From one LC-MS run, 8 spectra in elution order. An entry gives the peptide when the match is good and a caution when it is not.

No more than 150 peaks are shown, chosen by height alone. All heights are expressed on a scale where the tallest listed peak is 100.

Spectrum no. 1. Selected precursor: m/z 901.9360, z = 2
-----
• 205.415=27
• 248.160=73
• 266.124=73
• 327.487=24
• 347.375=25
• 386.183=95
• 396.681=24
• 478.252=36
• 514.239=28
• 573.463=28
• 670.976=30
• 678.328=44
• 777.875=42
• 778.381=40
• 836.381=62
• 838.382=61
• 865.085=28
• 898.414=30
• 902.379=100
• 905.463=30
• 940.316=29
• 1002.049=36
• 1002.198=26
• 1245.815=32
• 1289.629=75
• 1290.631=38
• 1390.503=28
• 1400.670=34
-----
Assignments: 248.160 y2; 478.252 y4; 678.328 y6; 905.463 y9; 1289.629 y14; 777.875 y16^2; 386.183 b3; 514.239 b4; 898.414 b9; 1400.670 y15-17; 266.124 int. HQ; 778.381 y16^2 M+1; 1290.631 y14 M+1
Candidates:
#1 TFHQGGAAQGGIAETETK (90%)
Modified residues: none
Molecular formula: C76H119N23O28
Intensity explained: 53%
Bonds covered: 7 of 17
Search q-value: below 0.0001
Protein: DNA-directed RNA polymerase subunit beta' (rpoC, Q8KG14)
Measured neutral mass: 1801.857 Da
Order not fixed by the main ion series: T1-F2, G5-Q9, G10-I12, A13-E14, T15-E16, T17-K18

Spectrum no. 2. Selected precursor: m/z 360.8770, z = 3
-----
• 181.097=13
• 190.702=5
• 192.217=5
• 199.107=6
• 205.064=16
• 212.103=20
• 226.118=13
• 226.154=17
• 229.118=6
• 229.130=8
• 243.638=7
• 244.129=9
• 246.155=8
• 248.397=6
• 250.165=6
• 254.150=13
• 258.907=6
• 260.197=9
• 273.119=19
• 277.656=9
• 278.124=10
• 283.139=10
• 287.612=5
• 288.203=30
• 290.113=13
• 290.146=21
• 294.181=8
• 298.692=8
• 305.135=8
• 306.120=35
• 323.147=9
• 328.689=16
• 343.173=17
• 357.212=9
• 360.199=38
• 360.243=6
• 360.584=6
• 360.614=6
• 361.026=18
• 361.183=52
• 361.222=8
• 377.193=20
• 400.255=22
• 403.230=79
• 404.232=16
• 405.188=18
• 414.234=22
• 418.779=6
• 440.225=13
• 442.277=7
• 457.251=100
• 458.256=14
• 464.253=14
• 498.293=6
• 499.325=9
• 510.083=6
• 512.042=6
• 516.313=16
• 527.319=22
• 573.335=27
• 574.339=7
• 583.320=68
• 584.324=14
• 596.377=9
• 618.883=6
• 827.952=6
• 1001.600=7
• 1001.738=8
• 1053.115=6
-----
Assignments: 246.155 y2; 457.251 y4; 229.130 y4^2; 277.656 y5^2; 414.234 b4; 527.319 b5; 343.173 y3-17; 440.225 y4-17; 199.107 b4-17^2; 499.325 a5; 283.139 int. PNA; 357.212 int. LKD; 458.256 y4 M+1
Candidates:
#1 GLKDLPPNAR (90%)
Modified residues: none
Molecular formula: C47H81N15O14
Intensity explained: 23%
Bonds covered: 4 of 9
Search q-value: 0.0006
Protein: Porphobilinogen deaminase (hemC, Q8KCJ4)
Measured neutral mass: 1079.609 Da
Order not fixed by the main ion series: G1-D4, P7-N8, A9-R10

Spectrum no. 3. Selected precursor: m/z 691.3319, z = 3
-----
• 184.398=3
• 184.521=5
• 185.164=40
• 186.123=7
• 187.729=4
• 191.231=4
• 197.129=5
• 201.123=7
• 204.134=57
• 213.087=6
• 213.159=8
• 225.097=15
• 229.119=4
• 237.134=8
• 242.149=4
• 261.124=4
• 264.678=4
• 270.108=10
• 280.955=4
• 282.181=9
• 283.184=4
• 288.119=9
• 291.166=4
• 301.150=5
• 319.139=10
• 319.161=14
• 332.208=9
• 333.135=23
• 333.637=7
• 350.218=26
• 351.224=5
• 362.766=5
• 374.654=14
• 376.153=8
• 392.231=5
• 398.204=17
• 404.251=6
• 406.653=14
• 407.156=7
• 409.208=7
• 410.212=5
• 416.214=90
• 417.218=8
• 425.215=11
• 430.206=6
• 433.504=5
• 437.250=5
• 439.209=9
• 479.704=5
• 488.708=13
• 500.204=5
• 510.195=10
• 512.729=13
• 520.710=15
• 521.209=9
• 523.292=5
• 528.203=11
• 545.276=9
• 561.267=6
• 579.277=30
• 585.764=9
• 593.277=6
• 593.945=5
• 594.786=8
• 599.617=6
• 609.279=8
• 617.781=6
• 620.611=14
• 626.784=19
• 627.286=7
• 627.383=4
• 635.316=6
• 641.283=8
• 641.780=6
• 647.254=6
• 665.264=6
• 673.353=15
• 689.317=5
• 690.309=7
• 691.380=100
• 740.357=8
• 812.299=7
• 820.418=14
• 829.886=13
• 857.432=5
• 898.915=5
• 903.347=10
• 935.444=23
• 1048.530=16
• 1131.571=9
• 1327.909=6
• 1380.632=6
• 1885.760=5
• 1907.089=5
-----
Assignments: 204.134 y2; 319.161 y3; 416.214 y4; 579.277 y5; 820.418 y7; 935.444 y8; 1048.530 y9; 620.611 y16^3; 213.159 b2; 350.218 b3; 437.250 b4; 740.357 b7; 439.209 b8^2; 512.729 b9^2; 626.784 b11^2; 186.123 y2-18; 301.150 y3-18; 398.204 y4-18; 561.267 y5-18; 1131.571 y10-64; 332.208 b3-18; 635.316 b6-18; 430.206 b8-18^2; 617.781 b11-18^2; 185.164 a2; 201.123 int. ID-28; 213.087 int. PD; 225.097 int. HS; 229.119 int. ID; 237.134 int. VH; 242.149 int. LQ; 261.124 int. M(+15.99)I; 270.108 int. PDG; 376.153 int. M(+15.99)ID; 351.224 b3 M+1; 417.218 y4 M+1; 627.286 b11^2 M+1
Candidates:
#1 LVHSSESHM(+15.99)IDLQYPDGK (99%)
Modified residues: oxidation on M9
Molecular formula: C89H138N24O31S
Intensity explained: 51%
Bonds covered: 12 of 17
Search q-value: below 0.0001
Protein: Large ribosomal subunit protein bL25 (rplY, Q8KCQ1)
Measured neutral mass: 2070.974 Da
Order not fixed by the main ion series: L1-V2, S5-S7, L12-Q13, G17-K18

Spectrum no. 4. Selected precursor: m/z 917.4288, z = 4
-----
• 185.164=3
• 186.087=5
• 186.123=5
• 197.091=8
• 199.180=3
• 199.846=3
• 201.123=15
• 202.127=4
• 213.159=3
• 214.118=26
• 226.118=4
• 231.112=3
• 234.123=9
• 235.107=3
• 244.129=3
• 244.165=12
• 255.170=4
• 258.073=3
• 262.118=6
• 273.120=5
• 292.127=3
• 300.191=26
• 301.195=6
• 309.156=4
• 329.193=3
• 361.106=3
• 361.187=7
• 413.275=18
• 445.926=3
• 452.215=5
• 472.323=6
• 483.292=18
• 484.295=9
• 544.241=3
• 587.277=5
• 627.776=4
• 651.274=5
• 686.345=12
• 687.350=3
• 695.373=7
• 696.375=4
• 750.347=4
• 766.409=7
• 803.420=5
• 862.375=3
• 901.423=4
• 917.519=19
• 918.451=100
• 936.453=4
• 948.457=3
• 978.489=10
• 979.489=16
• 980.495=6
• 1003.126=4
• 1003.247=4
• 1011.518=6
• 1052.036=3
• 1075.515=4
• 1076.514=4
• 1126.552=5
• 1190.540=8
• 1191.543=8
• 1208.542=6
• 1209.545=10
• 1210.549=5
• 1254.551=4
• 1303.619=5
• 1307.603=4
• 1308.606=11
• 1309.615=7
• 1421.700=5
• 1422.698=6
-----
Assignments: 651.274 y5; 750.347 y6; 1254.551 y10; 627.776 y10^2; 948.457 y16^2; 214.118 b2; 361.187 b3; 329.193 y3-64; 587.277 y5-64; 686.345 y6-64; 1190.540 y10-64; 1075.515 y19-17^2; 197.091 b2-17; 186.123 a2; 901.423 p-64^4; 687.350 y6-64 M+1; 1191.543 y10-64 M+1
Candidates:
#1 VNFSGQFFDAHSYGVDKETGIIDM(+15.99)NKVEEM(+15.99)AR (60%)
Measured neutral mass: 3665.686 Da
Another precursor seems to contribute: SLVLIVDDPDAPDPAAPK, charge 2, m/z 916.98; its peaks: 201.123 b2; 244.165 y2; 300.191 b3; 413.275 b4; 483.292 y5; 695.373 y7; 766.409 y8; 978.489 y10; 1208.542 y12; 1307.603 y13

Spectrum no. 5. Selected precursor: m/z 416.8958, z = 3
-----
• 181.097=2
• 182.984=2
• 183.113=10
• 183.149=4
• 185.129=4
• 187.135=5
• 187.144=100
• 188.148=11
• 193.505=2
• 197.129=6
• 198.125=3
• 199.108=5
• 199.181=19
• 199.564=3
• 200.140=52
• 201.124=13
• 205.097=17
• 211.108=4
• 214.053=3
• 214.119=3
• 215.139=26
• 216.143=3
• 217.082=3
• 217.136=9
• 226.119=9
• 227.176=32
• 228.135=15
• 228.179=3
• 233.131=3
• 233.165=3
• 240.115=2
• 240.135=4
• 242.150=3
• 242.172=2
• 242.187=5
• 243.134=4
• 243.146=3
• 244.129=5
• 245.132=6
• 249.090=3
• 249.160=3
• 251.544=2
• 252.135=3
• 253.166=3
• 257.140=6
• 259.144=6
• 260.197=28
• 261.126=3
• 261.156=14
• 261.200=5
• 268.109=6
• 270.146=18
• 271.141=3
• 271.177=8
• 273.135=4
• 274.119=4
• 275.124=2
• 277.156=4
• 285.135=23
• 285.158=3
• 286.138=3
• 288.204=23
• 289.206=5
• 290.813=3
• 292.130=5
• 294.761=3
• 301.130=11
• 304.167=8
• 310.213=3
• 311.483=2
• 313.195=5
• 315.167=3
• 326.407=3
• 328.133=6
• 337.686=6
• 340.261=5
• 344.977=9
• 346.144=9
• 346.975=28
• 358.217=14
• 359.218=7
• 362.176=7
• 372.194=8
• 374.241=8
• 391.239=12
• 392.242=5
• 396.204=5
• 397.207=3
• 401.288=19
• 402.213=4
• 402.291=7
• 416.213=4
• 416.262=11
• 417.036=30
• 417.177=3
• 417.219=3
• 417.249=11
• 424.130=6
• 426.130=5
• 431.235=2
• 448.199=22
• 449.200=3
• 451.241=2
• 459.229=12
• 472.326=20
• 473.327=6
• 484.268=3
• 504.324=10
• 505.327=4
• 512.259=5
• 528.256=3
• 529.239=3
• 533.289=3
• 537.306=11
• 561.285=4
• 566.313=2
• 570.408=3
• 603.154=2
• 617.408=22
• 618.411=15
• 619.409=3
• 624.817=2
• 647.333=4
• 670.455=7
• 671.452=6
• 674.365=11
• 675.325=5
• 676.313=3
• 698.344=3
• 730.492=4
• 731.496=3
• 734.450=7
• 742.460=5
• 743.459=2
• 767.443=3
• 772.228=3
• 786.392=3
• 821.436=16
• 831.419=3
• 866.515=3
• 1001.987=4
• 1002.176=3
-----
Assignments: 261.156 y2; 374.241 y3; 537.306 y4; 674.365 y5; 337.686 y5^2; 821.436 y6; 201.124 b2; 315.167 b3; 243.146 y2-18; 244.129 y2-17; 183.113 b2-18
Candidates:
#1 SINIFHYLNK (90%)
Modified residues: none
Molecular formula: C59H89N15O15
Intensity explained: 9%
Bonds covered: 7 of 9
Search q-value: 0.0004
Protein: Putative cysteine ligase BshC (bshC, Q8KC68)
Measured neutral mass: 1247.666 Da
Order not fixed by the main ion series: S1-I2, N9-K10
Another precursor seems to contribute: TLLLMIK, charge 2, m/z 416.27; its peaks: 215.139 b2; 260.197 y2; 391.239 y3; 504.324 y4; 617.408 y5; 730.492 y6

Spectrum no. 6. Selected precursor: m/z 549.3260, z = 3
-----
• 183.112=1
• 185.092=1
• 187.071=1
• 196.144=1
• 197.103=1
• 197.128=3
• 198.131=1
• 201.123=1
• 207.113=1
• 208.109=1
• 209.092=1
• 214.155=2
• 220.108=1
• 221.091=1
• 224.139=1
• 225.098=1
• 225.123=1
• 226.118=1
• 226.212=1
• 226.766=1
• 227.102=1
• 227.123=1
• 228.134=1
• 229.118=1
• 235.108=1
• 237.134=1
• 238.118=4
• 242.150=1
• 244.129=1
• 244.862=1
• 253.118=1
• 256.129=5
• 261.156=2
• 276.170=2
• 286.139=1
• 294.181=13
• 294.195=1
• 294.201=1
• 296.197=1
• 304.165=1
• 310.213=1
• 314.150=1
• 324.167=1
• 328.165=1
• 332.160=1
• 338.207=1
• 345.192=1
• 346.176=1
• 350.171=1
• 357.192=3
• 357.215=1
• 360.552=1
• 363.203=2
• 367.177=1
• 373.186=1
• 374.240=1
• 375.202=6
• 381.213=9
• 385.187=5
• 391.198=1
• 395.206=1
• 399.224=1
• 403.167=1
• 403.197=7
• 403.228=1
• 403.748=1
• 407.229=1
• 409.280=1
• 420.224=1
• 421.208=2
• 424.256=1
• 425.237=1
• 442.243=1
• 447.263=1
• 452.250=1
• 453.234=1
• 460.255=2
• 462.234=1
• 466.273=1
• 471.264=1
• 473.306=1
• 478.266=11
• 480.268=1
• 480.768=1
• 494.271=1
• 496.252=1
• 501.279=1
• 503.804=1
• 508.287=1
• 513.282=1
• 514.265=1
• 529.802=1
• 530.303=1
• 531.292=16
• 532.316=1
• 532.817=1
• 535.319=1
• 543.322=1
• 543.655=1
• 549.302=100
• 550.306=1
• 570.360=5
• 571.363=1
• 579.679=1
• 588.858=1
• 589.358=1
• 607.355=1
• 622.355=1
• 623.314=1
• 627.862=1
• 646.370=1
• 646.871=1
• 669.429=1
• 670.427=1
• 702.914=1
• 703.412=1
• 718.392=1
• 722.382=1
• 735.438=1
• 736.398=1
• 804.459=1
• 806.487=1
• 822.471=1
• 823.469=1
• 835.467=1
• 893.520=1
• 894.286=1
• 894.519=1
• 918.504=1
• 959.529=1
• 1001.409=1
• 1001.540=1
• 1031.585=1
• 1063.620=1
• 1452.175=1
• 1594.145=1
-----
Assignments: 261.156 y2; 374.240 y3; 473.306 y4; 570.360 y5; 669.429 y6; 806.487 y7; 403.748 y7^2; 893.520 y8; 447.263 y8^2; 503.804 y9^2; 1063.620 y10; 532.316 y10^2; 588.858 y11^2; 646.370 y12^2; 702.914 y13^2; 242.150 b2; 244.129 y2-17; 357.215 y3-17; 224.139 b2-18; 225.123 b2-17; 338.207 b3-17; 452.250 b4-18; 453.234 b4-17; 622.355 b6-18; 735.438 b7-18; 822.471 b8-18; 959.529 b9-18; 480.268 b9-18^2; 529.802 b10-18^2; 627.862 b12-18^2; 214.155 a2; 543.322 p-18^3; 480.768 b9-18^2 M+1; 530.303 b10-18^2 M+1; 532.817 y10^2 M+1; 543.655 p-18^3 M+1; 571.363 y5 M+1; 589.358 y11^2 M+1; 646.871 y12^2 M+1; 670.427 y6 M+1; 703.412 y13^2 M+1; 823.469 b8-18 M+1; 894.519 y8 M+1
Candidates:
#1 QILDLGLSHVPVLNK (99%)
Modified residues: none
Molecular formula: C75H128N20O21
Intensity explained: 12%
Bonds covered: 12 of 14
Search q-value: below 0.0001
Protein: Glutamine synthetase (glnA, Q8KCK4)
Measured neutral mass: 1644.956 Da
Order not fixed by the main ion series: Q1-I2, N14-K15

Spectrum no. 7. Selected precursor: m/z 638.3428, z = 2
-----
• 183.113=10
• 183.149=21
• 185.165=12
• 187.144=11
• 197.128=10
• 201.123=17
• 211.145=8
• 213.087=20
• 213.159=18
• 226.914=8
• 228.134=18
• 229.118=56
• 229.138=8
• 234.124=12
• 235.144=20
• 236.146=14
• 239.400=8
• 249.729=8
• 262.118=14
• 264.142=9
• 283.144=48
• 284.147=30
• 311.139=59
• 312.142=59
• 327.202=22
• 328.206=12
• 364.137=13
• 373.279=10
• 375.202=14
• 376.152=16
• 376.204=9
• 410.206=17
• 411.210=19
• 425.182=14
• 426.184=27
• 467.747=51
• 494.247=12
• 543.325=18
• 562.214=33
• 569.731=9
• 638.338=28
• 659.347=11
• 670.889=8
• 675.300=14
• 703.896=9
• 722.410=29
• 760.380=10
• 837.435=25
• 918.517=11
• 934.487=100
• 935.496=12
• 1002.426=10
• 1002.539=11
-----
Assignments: 373.279 y3; 722.410 y6; 837.435 y7; 934.487 y8; 467.747 y8^2; 229.118 b2; 201.123 a2; 376.152 int. PDY; 562.214 int. PDYAD; 675.300 int. PDYADI; 935.496 y8 M+1
Candidates:
#1 LDLPDYADILK (98%)
Modified residues: none
Molecular formula: C59H94N12O19
Intensity explained: 34%
Bonds covered: 5 of 10
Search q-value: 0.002
Protein: Glycosyl transferase, group 1 family protein (CT0839, Q8KE51)
Measured neutral mass: 1274.671 Da
Order not fixed by the main ion series: L1-D2, Y6-D8, I9-K11

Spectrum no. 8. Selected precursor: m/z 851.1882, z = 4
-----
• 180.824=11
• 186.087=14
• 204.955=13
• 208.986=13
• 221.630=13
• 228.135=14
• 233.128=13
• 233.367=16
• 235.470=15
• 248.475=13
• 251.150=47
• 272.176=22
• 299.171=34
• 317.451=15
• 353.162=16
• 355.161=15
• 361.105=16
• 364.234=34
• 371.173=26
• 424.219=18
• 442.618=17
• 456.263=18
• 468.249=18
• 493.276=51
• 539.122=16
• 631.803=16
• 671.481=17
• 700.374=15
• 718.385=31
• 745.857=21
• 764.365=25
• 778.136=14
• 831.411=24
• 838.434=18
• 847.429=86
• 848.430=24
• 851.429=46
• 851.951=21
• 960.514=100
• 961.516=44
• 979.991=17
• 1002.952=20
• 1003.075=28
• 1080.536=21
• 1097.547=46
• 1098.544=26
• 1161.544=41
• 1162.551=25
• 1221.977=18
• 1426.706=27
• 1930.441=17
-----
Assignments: 764.365 y6; 1161.544 y9; 631.803 y10^2; 745.857 y12^2; 979.991 y17^2; 251.150 b2; 364.234 b3; 493.276 b4; 718.385 b7; 847.429 b8; 424.219 b8^2; 960.514 b9; 1097.547 y9-64; 1426.706 y12-64; 700.374 b7-18; 186.087 int. AN; 228.135 int. NI; 299.171 int. LAN; 353.162 int. PSW-18; 355.161 int. EPAG; 371.173 int. PSW; 848.430 b8 M+1; 961.516 b9 M+1; 1098.544 y9-64 M+1; 1162.551 y9 M+1
Candidates:
#1 LHIEPAGEIPSWLANIAVIDTPYHTLNNM(+15.99)R (90%)
Modified residues: oxidation on M29
Molecular formula: C153H237N41O45S
Intensity explained: 63%
Bonds covered: 11 of 29
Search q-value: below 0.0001
Protein: START domain-containing protein (CT1170, Q8KD84)
Measured neutral mass: 3400.724 Da
Order not fixed by the main ion series: L1-H2, P5-G7, P10-L13, A14-V18, I19-D20, P22-H24, T25-R30

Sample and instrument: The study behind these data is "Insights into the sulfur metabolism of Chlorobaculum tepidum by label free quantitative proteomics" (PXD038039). The sample derives from Chlorobaculum tepidum TLS. Sample conditions: material: whole cell lysate; time: 40 hours post incubation. Protease used: trypsin. Note that fragmentation was by HCD.